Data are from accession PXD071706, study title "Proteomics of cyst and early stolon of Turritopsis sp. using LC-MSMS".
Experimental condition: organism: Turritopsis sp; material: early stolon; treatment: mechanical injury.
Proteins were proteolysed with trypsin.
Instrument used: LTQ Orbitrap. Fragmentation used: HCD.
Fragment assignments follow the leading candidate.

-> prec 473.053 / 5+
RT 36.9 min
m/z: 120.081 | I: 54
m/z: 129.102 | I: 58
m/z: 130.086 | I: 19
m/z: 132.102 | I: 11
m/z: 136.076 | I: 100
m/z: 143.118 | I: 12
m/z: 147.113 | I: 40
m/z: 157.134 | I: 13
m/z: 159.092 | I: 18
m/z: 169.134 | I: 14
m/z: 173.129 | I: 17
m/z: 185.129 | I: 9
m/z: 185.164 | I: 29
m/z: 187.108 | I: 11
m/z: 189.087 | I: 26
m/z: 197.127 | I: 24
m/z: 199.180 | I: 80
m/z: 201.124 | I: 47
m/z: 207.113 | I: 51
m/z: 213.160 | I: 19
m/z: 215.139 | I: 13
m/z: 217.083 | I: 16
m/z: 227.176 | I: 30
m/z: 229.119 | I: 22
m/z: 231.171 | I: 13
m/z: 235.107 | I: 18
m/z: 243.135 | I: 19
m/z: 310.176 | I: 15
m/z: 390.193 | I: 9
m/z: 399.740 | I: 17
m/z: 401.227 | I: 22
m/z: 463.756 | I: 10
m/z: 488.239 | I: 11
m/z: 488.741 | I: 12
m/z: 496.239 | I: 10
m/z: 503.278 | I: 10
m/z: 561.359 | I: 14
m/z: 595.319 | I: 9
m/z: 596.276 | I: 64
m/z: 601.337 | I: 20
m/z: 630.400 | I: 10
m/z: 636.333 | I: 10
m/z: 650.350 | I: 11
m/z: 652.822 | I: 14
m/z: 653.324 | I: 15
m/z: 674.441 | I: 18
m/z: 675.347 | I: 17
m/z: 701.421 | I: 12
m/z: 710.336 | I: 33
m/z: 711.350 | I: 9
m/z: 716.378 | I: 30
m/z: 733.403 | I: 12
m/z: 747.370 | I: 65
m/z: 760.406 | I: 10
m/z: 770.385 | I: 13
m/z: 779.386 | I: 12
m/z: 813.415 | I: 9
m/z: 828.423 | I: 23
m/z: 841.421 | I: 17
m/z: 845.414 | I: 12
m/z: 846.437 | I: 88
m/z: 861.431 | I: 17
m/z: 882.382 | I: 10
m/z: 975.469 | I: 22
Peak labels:
* 147.113 = y1
* 779.386 = y7
* 390.193 = y7(2+)
* 503.278 = y9(2+)
* 601.337 = y11(2+)
* 401.227 = y11(3+)
* 733.403 = y21(3+)
* 770.385 = b7
* 841.421 = b8
* 129.102 = y1-H2O
* 130.086 = y1-NH3
* 201.124 = y2-NH3
* 136.076 = Imm-Y
Best match: YVHAVAEAYGVPVILHTDHAAK (medium, 80%)
Neutral mass: 2360.229 Da